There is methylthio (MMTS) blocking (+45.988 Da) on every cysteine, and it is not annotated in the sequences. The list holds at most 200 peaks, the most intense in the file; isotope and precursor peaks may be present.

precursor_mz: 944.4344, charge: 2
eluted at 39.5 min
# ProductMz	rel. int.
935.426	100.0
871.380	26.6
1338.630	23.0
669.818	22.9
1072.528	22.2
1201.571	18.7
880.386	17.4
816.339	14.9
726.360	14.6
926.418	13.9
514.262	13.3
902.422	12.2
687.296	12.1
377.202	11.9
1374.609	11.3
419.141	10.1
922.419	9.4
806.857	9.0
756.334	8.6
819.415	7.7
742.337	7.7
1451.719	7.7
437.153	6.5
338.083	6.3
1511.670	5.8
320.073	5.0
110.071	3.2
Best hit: TCSVLHEGLHNHHTEK
ID confidence: high
Mods: only the fixed ones | Molecular formula: C78H122N26O25S2 | Calculated mass: 1886.8516 Da | Share of listed intensity explained: 89% | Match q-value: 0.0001 | Precursor neutral mass: 1886.854 Da
Assignments:
- Imm-H, 110.07
- b3-H2O, 320.07
- b3, 338.08
- y3, 377.20
- b4-H2O, 419.14
- b4, 437.15
- y4, 514.26
- y11^2+, 669.82
- b6, 687.30
- y12^2+, 726.36
- b13^2+, 756.33
- b14^2+, 806.86
- b7, 816.34
- y14^2+, 819.42
- b15^2+, 871.38
- y7, 902.42
- p-H2O^2+, 935.43
- y9, 1072.53
- y10, 1201.57
- y11, 1338.63
- b12, 1374.61
- y12, 1451.72
- b13, 1511.67

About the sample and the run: The enzyme used for digestion was trypsin. Measurements were performed with LTQ Orbitrap Elite as the instrument.